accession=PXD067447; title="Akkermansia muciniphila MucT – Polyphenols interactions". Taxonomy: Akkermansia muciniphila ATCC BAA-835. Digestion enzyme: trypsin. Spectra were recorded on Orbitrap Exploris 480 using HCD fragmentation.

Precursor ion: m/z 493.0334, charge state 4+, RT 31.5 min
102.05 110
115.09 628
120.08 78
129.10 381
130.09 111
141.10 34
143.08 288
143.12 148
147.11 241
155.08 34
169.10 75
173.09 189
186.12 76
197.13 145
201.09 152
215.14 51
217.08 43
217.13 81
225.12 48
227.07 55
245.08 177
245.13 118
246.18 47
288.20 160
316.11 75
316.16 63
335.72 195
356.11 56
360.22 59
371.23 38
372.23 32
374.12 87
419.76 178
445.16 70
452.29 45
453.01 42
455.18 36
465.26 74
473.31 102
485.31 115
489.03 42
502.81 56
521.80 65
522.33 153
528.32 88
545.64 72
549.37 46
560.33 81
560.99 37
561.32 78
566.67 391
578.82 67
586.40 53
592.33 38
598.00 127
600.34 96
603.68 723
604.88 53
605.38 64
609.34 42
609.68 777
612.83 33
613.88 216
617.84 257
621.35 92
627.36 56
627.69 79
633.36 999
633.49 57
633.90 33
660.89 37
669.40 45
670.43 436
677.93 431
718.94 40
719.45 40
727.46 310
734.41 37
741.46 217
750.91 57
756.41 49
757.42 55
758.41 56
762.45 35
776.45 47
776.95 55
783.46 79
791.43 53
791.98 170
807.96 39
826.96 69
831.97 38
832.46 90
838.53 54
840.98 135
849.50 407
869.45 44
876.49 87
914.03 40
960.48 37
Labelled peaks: y16+++ 633.36 | y15+++ 609.68 | a2 115.09 | y11++ 677.93 | y14++ 849.50 | y14+++ 566.67 | y1-H2O 129.10 | y12++ 727.46 | b2 143.08 | y1 147.11 | y10++ 613.88 | int(AE-CO) 173.09 | int(ED) 245.08 | y13++ 791.98 | int(AE) 201.09 | y12+++ 485.31 | y1-NH3 130.09 | imm(E) 102.05 | y4 473.31 | y13+++ 528.32 | int(EDE) 374.12 | int(AED) 316.11 | int(AEDE) 445.16 | y10-H2O++ isotope 605.38 | y3 360.22 | int(EDE-H2O) 356.11 | int(ED-H2O) 227.07 | y10-H2O++ 604.88 | y5 586.40 | y2 246.18 | y9++ 549.37 | int(ED-CO) 217.08
Suggested sequence: AAEDEVKERINKLLNVK [0.99]
Error: +2.1 ppm
Matched intensity: 54%
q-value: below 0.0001
Order not fixed by the main ion series: R9-K12